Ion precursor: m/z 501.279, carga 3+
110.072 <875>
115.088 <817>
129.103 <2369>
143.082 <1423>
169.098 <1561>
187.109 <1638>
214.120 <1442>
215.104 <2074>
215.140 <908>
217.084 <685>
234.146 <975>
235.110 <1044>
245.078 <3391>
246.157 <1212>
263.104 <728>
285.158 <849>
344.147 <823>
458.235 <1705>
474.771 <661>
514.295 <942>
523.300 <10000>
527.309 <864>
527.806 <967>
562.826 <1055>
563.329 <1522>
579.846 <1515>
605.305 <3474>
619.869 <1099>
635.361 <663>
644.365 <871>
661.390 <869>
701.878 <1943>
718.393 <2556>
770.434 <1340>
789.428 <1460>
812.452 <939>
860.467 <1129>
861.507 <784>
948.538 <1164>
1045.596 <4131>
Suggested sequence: VDELPSSIKEAVSK, secure, 99%
PTMs: none | Chemical formula: C65H112N16O24 | Calculated monoisotopic mass: 1500.8035 Da | Explained intensity: 55% | Bond coverage: 8 of 13 | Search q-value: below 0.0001 | Protein: Large ribosomal subunit protein bL12 (rplL, A0A4P6HZR0) | Precursor neutral mass: 1500.815 Da | Residues the ladder does not order: S7-I8, K9-V12, S13-K14
Fragment ions: 523.300 (y10++); 1045.596 (y10); 245.078 (int. DE); 129.103 (y1-H2O); 215.104 (b2); 701.878 (y13++); 187.109 (a2); 579.846 (y11++); 948.538 (y9); 234.146 (y2); 514.295 (y10-H2O++); 644.365 (y12++); 661.390 (y6); 344.147 (b3); 861.507 (y8); 217.084 (int. DE-CO); 635.361 (y12-H2O++); 474.771 (y9++)
Probably co-isolated: AAAALFPDAR, charge 2, m/z 501.77; its peaks: 143.082 (b2); 214.120 (b3); 246.157 (y2); 285.158 (b4); 458.235 (y4); 605.305 (y5); 718.393 (y6); 789.428 (y7); 860.467 (y8)

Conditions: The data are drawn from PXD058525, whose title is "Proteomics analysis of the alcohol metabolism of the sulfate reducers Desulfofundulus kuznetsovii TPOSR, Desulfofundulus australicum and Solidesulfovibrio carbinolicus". Recorded for this sample: material: cells; genotype: wild type; treatment: electron donor: ethanol; dose: 20 mM; medium: sulfate basal medium with cobalt and vitamin B12; time: mid-exponential phase. The protease here was trypsin. The instrument was Orbitrap Exploris 480, and the fragmentation method was HCD.